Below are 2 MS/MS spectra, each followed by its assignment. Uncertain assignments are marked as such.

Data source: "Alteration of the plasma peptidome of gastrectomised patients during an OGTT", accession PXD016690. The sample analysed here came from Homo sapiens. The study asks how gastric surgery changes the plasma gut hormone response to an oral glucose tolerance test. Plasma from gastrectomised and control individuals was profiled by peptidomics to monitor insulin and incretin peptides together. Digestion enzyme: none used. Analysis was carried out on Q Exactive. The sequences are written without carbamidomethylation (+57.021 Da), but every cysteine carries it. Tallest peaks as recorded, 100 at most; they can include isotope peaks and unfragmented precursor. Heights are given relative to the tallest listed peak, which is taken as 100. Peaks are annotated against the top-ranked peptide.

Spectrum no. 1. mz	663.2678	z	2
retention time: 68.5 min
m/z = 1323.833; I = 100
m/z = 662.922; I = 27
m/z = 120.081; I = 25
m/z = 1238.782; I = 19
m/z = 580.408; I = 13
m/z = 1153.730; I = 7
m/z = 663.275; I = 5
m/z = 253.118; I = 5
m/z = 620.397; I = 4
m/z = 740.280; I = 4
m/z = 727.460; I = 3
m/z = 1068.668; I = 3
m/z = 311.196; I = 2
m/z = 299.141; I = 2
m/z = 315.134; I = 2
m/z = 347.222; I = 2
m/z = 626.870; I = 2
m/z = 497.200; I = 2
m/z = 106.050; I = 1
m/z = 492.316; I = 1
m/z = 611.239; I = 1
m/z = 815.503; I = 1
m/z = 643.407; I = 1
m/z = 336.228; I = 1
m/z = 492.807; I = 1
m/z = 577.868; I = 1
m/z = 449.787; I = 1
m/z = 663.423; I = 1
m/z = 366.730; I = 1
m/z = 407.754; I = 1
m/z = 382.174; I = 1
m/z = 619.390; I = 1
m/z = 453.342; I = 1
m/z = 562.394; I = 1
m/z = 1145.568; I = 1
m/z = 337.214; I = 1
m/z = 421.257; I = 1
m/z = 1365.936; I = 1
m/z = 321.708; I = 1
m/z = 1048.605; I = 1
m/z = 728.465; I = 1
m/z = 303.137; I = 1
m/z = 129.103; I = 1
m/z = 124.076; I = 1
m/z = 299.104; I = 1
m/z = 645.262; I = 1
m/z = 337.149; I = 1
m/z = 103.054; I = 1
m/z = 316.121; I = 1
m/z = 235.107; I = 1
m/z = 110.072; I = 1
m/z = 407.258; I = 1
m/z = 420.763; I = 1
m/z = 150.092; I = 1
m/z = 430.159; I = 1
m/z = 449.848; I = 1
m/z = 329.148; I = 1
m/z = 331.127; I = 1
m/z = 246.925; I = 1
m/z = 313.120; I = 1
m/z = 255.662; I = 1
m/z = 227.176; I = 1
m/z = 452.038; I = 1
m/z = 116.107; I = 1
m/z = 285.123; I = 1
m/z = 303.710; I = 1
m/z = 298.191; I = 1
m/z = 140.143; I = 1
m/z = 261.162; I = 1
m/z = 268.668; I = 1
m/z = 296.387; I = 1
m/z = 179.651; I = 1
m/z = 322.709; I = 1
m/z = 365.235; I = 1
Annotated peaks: Imm-F 120.08 | y2 253.12 | b7 740.28 | b5 497.20 | y1 106.05 | b6 611.24 | b4 382.17 | y2-H2O 235.11
Top candidate: [-17.0265]-QGVNDNEEGFFS (high, 90%)
Mods: cyclisation to pyroglutamate on the N-terminus
Formula: C57H76N14O23
Backbone bonds with an ion: 6 of 11

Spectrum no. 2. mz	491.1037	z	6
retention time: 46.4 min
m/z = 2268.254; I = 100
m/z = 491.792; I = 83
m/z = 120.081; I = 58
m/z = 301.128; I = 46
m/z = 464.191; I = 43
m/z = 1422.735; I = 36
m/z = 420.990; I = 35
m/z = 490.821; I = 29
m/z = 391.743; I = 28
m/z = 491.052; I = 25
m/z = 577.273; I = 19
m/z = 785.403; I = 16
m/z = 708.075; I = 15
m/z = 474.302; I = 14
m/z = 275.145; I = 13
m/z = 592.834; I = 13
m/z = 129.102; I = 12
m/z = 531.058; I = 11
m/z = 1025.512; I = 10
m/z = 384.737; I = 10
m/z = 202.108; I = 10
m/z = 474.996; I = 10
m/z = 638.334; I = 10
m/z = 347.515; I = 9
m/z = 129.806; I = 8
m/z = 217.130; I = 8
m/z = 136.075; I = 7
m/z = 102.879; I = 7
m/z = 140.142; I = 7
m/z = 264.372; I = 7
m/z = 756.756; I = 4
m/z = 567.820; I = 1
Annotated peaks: y18 2268.25 | Imm-F 120.08 | b2 301.13 | b3 464.19 | b4 577.27 | y4 474.30 | Imm-Y 136.08 | y18³⁺ 756.76
Top candidate: YHYLPFSLPHRRPHFFFPKSRIV (low, 60%)